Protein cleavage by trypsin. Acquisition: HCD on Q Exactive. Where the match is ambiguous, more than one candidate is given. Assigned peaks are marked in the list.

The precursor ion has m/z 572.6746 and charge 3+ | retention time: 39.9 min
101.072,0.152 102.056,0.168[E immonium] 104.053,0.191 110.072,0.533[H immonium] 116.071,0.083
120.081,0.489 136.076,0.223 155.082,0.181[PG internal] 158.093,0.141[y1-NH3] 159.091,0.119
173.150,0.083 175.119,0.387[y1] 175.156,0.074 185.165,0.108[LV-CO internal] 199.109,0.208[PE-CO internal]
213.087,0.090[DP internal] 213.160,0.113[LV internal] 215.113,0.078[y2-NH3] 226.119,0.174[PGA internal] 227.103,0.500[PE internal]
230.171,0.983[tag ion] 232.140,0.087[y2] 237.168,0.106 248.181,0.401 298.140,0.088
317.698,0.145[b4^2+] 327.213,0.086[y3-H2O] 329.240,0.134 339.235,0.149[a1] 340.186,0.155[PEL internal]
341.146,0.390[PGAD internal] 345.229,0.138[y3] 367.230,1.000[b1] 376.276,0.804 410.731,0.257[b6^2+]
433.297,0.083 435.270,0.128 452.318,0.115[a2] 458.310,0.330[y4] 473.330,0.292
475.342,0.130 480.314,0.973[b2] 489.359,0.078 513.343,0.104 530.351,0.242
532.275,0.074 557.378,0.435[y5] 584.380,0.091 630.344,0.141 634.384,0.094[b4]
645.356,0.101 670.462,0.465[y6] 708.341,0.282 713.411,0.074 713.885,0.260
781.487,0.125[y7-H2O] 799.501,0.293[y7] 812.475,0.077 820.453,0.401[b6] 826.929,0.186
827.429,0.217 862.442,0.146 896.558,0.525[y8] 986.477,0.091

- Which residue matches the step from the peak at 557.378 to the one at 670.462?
  Gap: 113.084 | Match: leucine or isoleucine (L/I) | Residue mass: 113.084

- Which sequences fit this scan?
  1. (+229.16)-HLPGADPELVLLGR	99%

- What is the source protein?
  Selenoprotein M (SELENOM, Q8WWX9), residues 74 to 87.

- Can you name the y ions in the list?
  y1, y2, y3, y4, y5, y6, y7 and y8.